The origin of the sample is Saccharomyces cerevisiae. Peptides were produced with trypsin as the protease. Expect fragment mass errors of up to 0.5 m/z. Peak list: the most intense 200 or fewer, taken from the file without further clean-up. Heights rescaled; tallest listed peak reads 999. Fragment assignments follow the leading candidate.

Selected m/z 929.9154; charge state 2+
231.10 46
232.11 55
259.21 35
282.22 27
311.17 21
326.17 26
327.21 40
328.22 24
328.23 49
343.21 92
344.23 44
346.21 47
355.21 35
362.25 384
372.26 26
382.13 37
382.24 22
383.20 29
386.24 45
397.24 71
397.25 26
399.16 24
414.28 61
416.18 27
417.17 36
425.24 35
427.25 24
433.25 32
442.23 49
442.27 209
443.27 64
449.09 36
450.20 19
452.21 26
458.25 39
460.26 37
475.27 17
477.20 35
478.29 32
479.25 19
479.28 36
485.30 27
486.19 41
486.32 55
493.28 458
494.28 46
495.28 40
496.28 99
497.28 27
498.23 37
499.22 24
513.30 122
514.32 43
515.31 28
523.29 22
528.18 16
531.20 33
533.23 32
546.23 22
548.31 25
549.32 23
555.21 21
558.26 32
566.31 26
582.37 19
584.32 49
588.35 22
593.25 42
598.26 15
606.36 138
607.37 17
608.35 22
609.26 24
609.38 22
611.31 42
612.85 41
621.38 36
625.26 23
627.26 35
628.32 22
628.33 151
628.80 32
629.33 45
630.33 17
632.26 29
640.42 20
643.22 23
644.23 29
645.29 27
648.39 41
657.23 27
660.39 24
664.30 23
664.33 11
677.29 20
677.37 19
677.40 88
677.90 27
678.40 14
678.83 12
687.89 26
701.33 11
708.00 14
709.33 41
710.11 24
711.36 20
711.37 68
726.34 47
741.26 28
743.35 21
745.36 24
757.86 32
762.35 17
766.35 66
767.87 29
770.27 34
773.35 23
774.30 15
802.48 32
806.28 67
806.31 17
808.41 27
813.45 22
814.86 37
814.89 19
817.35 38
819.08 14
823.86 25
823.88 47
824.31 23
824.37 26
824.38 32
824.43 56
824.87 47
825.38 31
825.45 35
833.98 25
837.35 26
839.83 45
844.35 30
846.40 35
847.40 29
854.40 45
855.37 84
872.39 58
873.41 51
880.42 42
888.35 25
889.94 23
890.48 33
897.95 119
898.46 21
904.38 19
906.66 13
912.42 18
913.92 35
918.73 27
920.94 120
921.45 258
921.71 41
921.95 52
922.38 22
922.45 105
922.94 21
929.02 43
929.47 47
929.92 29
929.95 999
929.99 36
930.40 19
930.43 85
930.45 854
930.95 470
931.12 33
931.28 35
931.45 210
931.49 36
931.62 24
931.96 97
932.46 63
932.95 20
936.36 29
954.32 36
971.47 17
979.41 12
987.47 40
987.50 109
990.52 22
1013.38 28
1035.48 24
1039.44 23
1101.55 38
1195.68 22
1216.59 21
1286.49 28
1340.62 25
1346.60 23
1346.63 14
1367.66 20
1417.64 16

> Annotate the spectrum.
[(362.25, "y3 +SQK"), (493.28, "y4 +M"), (606.36, "y5 +L"), (677.40, "y6 +A"), (824.43, "y7 +M[Oxidation]"), (987.50, "y8 +Y"), (1346.60, "y11 +DDE"), (1417.64, "y12 +A"), (709.33, "y12++"), (766.35, "y13++ +N"), (823.88, "y14++ +D"), (880.42, "y15++ +I"), (328.23, "b3 +VID"), (442.27, "b4 +N"), (513.30, "b5 +A"), (628.33, "b6 +D"), (743.35, "b7 +D"), (872.39, "b8 +E"), (1035.48, "b9 +Y"), (475.27, "y4-H2O"), (588.35, "y5-H2O"), (660.39, "y6-NH3"), (425.24, "b4-NH3"), (496.28, "b5-NH3"), (611.31, "b6-NH3"), (726.34, "b7-NH3"), (854.40, "b8-H2O"), (855.37, "b8-NH3"), (414.28, "a4"), (920.94, "prec-H2O++"), (443.27, "b4 isotope"), (497.28, "b5-NH3 isotope"), (514.32, "b5 isotope"), (607.37, "y5 isotope")]

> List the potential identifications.
VIDNADDEYM[Oxidation]ALMSQK [firm]

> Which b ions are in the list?
b3, b4, b5, b6, b7, b8 and b9.